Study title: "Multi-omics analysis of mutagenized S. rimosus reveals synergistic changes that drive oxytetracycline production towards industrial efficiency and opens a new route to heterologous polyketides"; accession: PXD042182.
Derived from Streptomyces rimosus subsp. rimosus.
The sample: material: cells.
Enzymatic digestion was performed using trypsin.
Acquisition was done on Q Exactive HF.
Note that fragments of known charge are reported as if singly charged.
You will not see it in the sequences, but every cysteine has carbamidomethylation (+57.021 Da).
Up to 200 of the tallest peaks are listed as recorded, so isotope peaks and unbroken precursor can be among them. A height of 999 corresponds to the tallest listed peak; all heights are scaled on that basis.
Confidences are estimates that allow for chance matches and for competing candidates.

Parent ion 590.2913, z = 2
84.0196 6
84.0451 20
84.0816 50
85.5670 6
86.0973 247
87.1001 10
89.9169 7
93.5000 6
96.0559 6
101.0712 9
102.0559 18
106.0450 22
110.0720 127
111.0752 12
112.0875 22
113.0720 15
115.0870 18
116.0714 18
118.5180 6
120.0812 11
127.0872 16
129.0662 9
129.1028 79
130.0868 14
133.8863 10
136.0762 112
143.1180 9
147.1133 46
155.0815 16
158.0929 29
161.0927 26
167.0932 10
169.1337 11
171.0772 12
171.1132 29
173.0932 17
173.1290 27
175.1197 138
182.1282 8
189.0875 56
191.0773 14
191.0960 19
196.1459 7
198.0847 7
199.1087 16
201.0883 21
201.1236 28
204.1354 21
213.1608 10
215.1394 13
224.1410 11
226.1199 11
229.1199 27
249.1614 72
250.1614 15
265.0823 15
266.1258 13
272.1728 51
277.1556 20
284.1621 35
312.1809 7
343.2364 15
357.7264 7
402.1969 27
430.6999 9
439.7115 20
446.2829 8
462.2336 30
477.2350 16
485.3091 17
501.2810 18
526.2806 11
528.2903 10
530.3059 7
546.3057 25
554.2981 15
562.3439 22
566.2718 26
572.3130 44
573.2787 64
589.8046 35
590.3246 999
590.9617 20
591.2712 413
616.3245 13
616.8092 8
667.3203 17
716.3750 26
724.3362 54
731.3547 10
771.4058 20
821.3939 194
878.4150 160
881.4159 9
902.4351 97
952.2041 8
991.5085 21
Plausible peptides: {"TSLGPGTYNNR": 0.99}
Formula: C49H78N16O18; Mass error: +0.0 ppm; Explained intensity: 31%; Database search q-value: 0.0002; Source protein: Ig-like domain-containing protein (SRIMR7_39155, A0ABY3ZFD7); Location: 126-136; Order not shown by the fragments: T1-S2, Y8-N10
Annotated peaks: immonium L/I 86.0973, immonium L/I iso1 87.1001, immonium R-NH3 112.0875, internal-GP-CO 127.0872, immonium Y 136.0762, internal-LG-CO 143.1180, internal-GP 155.0815, y1-NH3 158.0929, a2 161.0927, b2-H2O 171.0772, internal-LG 171.1132, internal-SL-CO 173.1290, y1 175.1197, b2 189.0875, internal-SL 201.1236, b3-H2O 284.1621, y7-H2O²⁺ 402.1969, y8²⁺ 439.7115, y4 566.2718, y5 667.3203, y6 724.3362, y7 821.3939, y8 878.4150, y9 991.5085